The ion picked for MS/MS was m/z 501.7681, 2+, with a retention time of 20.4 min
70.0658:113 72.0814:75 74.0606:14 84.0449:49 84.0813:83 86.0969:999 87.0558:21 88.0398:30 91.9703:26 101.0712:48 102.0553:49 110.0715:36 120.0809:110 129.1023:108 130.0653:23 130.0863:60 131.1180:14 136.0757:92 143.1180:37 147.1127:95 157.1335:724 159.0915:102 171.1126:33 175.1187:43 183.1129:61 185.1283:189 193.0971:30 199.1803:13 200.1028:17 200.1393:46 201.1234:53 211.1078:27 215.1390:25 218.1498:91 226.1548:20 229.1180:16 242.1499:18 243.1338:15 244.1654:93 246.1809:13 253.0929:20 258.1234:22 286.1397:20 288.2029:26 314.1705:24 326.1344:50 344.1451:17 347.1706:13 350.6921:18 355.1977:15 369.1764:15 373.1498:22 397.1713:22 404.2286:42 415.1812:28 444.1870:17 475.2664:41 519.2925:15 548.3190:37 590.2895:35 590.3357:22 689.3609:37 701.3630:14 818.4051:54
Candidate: AIEVDAWAK, firm, 99%
Modifications: none; Elemental formula: C46H71N11O14; Theoretical neutral mass: 1001.5182 Da; Error: +3.4 ppm; Cleavages seen: 7 of 8; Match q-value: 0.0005
Annotated peaks: 72.0814 = Imm-V, 84.0449 = Imm-E-H2O, 84.0813 = Imm-K-NH3, 86.0969 = Imm-L/I, 88.0398 = Imm-D, 102.0553 = Imm-E, 129.1023 = y1-H2O, 130.0863 = y1-NH3, 147.1127 = y1, 157.1335 = a2, 159.0915 = Imm-W, 185.1283 = b2, 200.1393 = y2-H2O, 201.1234 = y2-NH3, 211.1078 = internal EV-H2O, 215.1390 = internal IE-CO, 218.1498 = y2, 229.1180 = internal EV, 243.1338 = internal IE, 258.1234 = internal AW, 286.1397 = internal VDA, 314.1705 = b3, 326.1344 = internal EVD-H2O, 344.1451 = internal EVD, 373.1498 = internal DAW, 404.2286 = y3, 415.1812 = internal EVDA, 444.1870 = internal DAWA, 475.2664 = y4, 590.2895 = y5, 689.3609 = y6, 818.4051 = y7

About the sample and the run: Digestion enzyme: trypsin. Acquisition details: instrument Q Exactive, fragmentation HCD.